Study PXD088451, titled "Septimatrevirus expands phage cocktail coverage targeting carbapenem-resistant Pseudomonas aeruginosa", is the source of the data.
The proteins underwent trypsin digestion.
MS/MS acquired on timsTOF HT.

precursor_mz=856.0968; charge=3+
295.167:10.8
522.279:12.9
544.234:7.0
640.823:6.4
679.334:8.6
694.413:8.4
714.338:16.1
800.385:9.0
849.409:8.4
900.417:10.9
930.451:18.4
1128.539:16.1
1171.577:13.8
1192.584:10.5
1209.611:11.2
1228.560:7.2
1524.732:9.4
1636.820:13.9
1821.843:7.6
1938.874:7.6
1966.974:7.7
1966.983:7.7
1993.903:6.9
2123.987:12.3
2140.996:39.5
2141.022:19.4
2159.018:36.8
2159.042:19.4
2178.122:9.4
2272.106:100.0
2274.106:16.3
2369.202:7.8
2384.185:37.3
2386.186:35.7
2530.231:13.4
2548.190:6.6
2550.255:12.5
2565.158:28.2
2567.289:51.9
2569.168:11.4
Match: QTADQLTTAIQDAQNDSATK[Carbamidomethyl]ILY
Posterior probability: 35%
Competing matches: none in contention
Ions assigned:
295.167: y2
544.234: b5
640.823: y11++
694.413: y5
930.451: b9
1192.584: y10-NH3
1209.611: y10
1636.820: y14
2141.022: b20-H2O
2159.018: b20
2272.106: b21